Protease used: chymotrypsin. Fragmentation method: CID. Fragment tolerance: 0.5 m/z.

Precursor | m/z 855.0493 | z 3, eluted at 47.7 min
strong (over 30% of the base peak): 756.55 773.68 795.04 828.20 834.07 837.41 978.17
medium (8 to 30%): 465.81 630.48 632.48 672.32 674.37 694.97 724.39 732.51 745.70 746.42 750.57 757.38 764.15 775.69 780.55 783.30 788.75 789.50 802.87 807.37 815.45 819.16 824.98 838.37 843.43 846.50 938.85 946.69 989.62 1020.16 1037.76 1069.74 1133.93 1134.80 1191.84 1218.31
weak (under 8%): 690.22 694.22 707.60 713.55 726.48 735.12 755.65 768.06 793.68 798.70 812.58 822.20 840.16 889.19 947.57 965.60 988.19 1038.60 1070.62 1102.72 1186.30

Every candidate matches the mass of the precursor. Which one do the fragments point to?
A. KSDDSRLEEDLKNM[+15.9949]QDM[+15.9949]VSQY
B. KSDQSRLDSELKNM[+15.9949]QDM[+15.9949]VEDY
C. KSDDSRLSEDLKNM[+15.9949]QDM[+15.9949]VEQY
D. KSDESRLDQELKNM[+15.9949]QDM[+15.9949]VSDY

B

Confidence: 99%
Fragment annotation:
- 795.04: b20^3
- 773.68: y12^2
- 756.55: b19^3
- 946.69: b16^2
- 1069.74: b18^2
- 1218.31: y20^2
- 824.98: b14^2
- 465.81: b8^2
- 815.45: b7
- 630.48: b11^2
- 1020.16: b17^2
- 1133.93: b19^2
- 1191.84: b20^2
- 672.32: y5
- 889.19: b15^2
- 694.22: b12^2
- 812.58: y20^3